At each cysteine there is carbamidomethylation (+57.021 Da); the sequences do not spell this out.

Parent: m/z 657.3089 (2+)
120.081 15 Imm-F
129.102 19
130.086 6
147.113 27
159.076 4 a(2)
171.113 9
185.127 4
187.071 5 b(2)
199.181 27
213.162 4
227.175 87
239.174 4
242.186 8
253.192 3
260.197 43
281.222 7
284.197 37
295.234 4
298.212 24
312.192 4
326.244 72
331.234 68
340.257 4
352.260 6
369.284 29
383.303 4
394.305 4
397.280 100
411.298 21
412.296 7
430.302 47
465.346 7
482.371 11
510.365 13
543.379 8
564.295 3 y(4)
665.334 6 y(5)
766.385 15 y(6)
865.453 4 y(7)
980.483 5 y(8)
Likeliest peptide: DAFDVTTFNQR
ID confidence: 90%
Lower-ranked matches: n/a
Mods: none
Mass error: -1.2 ppm
Bond coverage: 6 of 10
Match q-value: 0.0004
From protein: Transcriptional regulator (SP_0767, A0A0H2UPA1)
Measured neutral mass: 1312.603 Da
Residues the ladder does not order: D1-A2, F8-R11

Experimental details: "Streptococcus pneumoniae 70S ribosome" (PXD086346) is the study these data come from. Taxonomy: Streptococcus pneumoniae TIGR4. Digest: trypsin. Tandem mass spectra were obtained on Q Exactive HF.